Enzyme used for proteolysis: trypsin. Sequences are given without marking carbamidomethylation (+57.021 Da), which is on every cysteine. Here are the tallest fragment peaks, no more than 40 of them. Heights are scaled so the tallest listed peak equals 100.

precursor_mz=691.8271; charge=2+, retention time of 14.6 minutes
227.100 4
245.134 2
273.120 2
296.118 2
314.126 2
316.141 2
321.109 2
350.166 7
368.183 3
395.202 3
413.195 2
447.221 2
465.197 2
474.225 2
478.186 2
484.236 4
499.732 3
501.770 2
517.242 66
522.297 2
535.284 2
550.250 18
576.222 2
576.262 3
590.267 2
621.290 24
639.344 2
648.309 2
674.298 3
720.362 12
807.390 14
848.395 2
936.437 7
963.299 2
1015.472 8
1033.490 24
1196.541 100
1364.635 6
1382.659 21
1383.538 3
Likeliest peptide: SVYPESVASSNSR, high, 99%
PTMs: none
Molecular formula: C57H91N17O23
Calculated monoisotopic mass: 1381.6474 Da
Mass error: -5.6 ppm
Intensity explained: 80%
Order not fixed by the main ion series: S9-R13
Peak annotations: 227.100 = internal PE, 350.166 = b3, 395.202 = y8-H2O^2, 447.221 = b4, 484.236 = internal PESVA, 517.242 = y10^2, 550.250 = y5, 576.262 = b5, 590.267 = y11-NH3^2, 621.290 = y6, 648.309 = y12^2, 720.362 = y7, 807.390 = y8, 936.437 = y9, 1015.472 = y10-H2O, 1033.490 = y10, 1196.541 = y11